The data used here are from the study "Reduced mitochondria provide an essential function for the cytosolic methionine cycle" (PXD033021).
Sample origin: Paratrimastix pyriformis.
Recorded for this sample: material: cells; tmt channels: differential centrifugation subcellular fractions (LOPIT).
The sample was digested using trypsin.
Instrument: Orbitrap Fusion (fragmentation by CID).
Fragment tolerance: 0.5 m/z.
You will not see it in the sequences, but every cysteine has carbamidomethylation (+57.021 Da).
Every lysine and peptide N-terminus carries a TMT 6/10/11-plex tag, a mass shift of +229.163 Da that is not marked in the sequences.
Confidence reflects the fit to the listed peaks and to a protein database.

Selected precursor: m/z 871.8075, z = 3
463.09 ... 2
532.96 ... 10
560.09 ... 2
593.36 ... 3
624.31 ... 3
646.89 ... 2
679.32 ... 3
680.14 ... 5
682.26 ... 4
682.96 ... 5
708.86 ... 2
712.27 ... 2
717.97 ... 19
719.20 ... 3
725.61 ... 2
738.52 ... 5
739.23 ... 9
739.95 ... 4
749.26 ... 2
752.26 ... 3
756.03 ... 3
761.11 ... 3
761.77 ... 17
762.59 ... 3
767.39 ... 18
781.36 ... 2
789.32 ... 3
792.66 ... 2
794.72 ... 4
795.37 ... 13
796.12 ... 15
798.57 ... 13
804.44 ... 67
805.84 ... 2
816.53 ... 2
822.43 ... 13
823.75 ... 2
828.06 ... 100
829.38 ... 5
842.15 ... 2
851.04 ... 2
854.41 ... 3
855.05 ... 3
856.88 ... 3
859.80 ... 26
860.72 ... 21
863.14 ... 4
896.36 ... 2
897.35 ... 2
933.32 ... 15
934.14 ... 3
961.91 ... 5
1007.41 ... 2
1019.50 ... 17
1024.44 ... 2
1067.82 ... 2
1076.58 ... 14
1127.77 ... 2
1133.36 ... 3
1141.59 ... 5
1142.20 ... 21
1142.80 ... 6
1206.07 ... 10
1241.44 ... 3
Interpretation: ILHNKPMALIQFGDNMQAN (firm)
Formula: C110[13C]8H191N29[15N]2O31S2; Calculated monoisotopic mass: 2612.3973 Da; Organism: Paratrimastix pyriformis; Peptide ends: one end was not made by the enzyme
Assigned peaks: 532.96 b5^2, 593.36 b3, 717.97 b15^3 or y13-H2O^2, 739.23 b9^2, 761.77 b16^3, 795.37 b10^2, 804.44 b17^3, 828.06 b18^3, 859.80 b11^2, 933.32 b12^2, 1019.50 b14^2, 1024.44 y9, 1076.58 b15^2, 1141.59 b16^2, 1206.07 b17^2, 1241.44 b18^2